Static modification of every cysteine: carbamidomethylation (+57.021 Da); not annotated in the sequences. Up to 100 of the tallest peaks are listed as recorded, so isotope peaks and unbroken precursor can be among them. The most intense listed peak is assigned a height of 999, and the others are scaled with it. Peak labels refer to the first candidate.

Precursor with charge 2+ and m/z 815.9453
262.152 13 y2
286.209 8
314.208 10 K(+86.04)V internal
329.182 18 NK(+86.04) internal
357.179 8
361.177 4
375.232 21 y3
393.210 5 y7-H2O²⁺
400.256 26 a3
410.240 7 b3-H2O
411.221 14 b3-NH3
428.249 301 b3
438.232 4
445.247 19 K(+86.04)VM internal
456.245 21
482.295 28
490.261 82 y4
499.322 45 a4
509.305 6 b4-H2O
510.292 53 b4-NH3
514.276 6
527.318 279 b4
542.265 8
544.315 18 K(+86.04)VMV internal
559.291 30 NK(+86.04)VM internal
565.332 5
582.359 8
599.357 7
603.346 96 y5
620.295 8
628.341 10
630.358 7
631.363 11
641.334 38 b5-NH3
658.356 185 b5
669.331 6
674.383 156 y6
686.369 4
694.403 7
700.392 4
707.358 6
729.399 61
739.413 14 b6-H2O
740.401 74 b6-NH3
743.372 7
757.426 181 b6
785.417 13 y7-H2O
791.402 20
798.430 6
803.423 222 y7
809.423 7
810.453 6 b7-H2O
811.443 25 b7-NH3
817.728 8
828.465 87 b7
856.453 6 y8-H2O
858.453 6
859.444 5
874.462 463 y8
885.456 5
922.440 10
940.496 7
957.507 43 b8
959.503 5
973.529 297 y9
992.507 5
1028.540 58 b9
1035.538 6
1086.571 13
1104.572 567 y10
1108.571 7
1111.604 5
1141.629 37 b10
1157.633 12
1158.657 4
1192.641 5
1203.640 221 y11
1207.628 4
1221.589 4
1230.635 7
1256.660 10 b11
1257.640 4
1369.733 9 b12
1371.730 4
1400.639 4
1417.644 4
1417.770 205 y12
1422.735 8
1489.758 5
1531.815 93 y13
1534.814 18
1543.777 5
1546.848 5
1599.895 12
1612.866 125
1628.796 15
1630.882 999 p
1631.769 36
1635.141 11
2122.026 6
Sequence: VNK(+86.04)VMVAEALDISR - 90%
Mods: hydroxyisobutyrylation on K3
Chemical formula: C70H123N19O23S
Monoisotopic mass: 1629.8760 Da
Mass error: +0.0 ppm
Explained intensity: 89%
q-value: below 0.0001
From protein: Succinate--CoA ligase [GDP-forming] subunit beta, mitochondrial (Suclg2, Q9Z2I8)
Protein positions: 138-151
Protein's organism: Mus musculus
Residues whose order the peaks leave open: S13-R14

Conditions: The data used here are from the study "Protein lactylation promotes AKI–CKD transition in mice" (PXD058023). The sample derives from Mus musculus. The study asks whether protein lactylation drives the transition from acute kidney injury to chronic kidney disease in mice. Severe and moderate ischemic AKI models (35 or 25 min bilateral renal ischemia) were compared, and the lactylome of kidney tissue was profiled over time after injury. Sample conditions: material: kidney. Protease: trypsin. Mass spectrometer: timsTOF Pro. The software merged each recognised isotope cluster into one peak at charge 1.